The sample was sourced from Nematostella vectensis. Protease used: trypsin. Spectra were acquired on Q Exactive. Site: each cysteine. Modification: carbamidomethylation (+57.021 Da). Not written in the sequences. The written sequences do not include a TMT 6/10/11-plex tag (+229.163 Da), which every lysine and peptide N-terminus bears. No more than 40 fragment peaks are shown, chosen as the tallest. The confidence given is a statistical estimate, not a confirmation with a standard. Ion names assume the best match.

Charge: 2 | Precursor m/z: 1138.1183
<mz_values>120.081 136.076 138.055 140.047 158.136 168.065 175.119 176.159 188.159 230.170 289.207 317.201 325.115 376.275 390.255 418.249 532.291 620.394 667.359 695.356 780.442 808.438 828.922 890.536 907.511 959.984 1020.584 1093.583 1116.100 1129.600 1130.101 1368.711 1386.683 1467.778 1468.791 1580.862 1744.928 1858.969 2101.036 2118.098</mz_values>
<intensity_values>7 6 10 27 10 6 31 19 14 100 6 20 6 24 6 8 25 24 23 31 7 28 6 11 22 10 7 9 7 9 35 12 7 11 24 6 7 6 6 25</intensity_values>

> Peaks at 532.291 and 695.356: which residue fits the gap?
The spacing of 163.065 matches tyrosine (Y), whose residue mass is 163.063.

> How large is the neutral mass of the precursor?
2274.222 Da, found by subtracting 1.00728 from the m/z and multiplying the difference by 2.

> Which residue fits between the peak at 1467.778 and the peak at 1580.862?
The spacing comes out at 113.084. That corresponds to leucine or isoleucine (L/I), residue mass 113.084.

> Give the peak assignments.
y1 +K at 376.28; y3 +PF at 620.39; y5 +NR at 890.54; y8 +WYE at 1368.71; y9 +V at 1467.78; y10 +I at 1580.86; b1 +S at 317.20; b2 +T at 418.25; b3 +N at 532.29; b4 +Y at 695.36; b5 +I at 808.44; b6 +V at 907.51; b7 +W at 1093.58; a1 at 289.21; a2 at 390.26; a4 at 667.36; a5 at 780.44; precursor-17^2 at 1129.60; imm F at 120.08; imm Y at 136.08; intact tag at 230.17

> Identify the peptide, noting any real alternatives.
STNYIVWYENRPFK, near certain

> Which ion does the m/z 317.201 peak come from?
The annotation at m/z 317.201 is b1, which stands for the first residue (S), charge 1+.

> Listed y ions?
y1, y3, y5, y8, y9 and y10.

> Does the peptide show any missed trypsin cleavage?
No site was missed.